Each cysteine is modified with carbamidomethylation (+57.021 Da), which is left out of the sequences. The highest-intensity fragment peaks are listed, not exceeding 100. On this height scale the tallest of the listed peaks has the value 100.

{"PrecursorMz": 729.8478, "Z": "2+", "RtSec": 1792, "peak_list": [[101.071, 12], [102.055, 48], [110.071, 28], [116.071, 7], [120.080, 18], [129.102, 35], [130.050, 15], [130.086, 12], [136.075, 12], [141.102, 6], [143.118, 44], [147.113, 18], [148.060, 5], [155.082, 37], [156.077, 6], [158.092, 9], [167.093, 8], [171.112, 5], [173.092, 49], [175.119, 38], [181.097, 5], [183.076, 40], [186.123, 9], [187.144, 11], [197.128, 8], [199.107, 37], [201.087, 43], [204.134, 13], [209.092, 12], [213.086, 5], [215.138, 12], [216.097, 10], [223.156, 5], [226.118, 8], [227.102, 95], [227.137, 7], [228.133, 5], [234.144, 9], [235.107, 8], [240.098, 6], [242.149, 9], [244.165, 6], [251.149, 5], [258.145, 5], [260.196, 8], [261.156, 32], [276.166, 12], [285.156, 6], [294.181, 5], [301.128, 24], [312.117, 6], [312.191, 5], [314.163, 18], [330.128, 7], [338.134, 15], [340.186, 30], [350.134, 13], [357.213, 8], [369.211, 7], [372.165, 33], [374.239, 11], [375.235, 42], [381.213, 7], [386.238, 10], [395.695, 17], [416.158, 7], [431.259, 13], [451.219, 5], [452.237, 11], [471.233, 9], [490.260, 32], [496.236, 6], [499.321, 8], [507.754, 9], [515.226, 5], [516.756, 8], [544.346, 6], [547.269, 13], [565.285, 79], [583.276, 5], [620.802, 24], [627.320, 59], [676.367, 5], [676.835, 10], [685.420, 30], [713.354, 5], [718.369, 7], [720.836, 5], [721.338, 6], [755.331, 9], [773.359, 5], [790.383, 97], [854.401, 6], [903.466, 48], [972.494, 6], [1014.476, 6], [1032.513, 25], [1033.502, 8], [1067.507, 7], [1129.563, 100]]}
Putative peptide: EAEPEIYHDVTR
Confidence in the match: secure, 99%
Modified residues: none
Chemical formula: C63H95N17O23
Theoretical neutral mass: 1457.6787 Da
Error: +1.6 ppm
Explained intensity: 60%
Backbone bonds with an ion: 10 of 11
Organism: Escherichia coli
Precursor neutral mass: 1457.681 Da
Residues whose order the peaks leave open: E1-A2
Peak labels: 1129.563 = y9, 790.383 = y6, 227.102 = internal-EP, 565.285 = y9²⁺, 627.320 = y5, 173.092 = a2, 903.466 = y7, 102.055 = a1, 201.087 = b2, 375.235 = y3, 183.076 = b2-H2O, 175.119 = y1, 199.107 = internal-EP-CO, 490.260 = y4, 340.186 = internal-PEI, 110.071 = immonium H, 1032.513 = y8, 620.802 = y10-H2O²⁺, 301.128 = internal-YH, 395.695 = y6²⁺, 276.166 = y2, 136.075 = immonium Y, 209.092 = internal-EP-H2O, 452.237 = y7²⁺, 507.754 = y8-H2O²⁺, 158.092 = y1-NH3, 755.331 = internal-PEIYHD, 516.756 = y8²⁺, 416.158 = internal-YHD, 330.128 = b3, 721.338 = p-NH3²⁺, 312.117 = b3-H2O, 720.836 = p-H2O²⁺, 515.226 = internal-YHDV, 773.359 = y6-NH3

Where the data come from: The analysed material came from Escherichia coli. The digestion used trypsin. Spectra from Q Exactive, fragmentation method HCD.